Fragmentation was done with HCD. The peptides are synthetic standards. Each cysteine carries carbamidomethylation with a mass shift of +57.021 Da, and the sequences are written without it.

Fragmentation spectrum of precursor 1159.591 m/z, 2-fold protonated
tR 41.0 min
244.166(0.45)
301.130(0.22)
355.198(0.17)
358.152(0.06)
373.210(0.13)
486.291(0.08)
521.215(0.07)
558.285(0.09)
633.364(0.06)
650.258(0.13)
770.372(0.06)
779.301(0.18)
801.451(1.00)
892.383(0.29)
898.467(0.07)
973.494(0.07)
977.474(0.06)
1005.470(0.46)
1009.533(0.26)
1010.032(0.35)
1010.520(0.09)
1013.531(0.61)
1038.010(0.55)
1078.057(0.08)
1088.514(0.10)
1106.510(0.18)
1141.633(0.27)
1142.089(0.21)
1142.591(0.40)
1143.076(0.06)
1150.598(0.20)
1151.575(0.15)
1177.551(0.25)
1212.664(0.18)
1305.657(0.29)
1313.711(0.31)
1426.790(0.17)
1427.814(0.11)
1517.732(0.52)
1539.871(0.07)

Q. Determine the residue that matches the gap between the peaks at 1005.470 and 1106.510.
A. The gap comes to 101.040. The residue that fits is threonine (T), residue mass 101.048.

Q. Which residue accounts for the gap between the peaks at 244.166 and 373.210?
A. Difference 129.044, in line with glutamate (E) (residue mass 129.043).

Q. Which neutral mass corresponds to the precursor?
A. Neutral mass = 2 × (m/z − 1.00728) = 2317.167 Da.

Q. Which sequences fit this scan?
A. YHGYEELLTAKPDPAFIEPK
How sure: 99%
Lower-ranked matches: none

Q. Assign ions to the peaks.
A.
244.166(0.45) y2
301.130(0.22) b2
355.198(0.17) y3-H2O
358.152(0.06) b3
373.210(0.13) y3
486.291(0.08) y4
521.215(0.07) b4
558.285(0.09) ?
633.364(0.06) y5
650.258(0.13) b5
770.372(0.06) ?
779.301(0.18) b6
801.451(1.00) y7
892.383(0.29) b7
898.467(0.07) y8-H2O
973.494(0.07) b17^2
977.474(0.06) a8
1005.470(0.46) b8
1009.533(0.26) y18^2
1010.032(0.35) y18^2 isotope
1010.520(0.09) ?
1013.531(0.61) y9
1038.010(0.55) b18^2
1078.057(0.08) y19^2
1088.514(0.10) b9-H2O
1106.510(0.18) b9
1141.633(0.27) y10
1142.089(0.21) ?
1142.591(0.40) ?
1143.076(0.06) ?
1150.598(0.20) p-H2O^2
1151.575(0.15) ?
1177.551(0.25) b10
1212.664(0.18) y11
1305.657(0.29) b11
1313.711(0.31) y12
1426.790(0.17) y13
1427.814(0.11) ?
1517.732(0.52) b13
1539.871(0.07) y14

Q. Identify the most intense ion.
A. That peak, m/z 801.451, is y7: the last 7 residues (PAFIEPK), charge 1+.

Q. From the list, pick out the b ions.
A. b2, b3, b4, b5, b6, b7, b8, b9, b10, b11, b13, b17 and b18.

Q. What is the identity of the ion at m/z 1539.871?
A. The m/z 1539.871 peak is y14, meaning the last 14 residues (LLTAKPDPAFIEPK), charge 1+.

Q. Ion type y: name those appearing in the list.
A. y2, y3, y4, y5, y7, y9, y10, y11, y12, y13, y14, y18 and y19.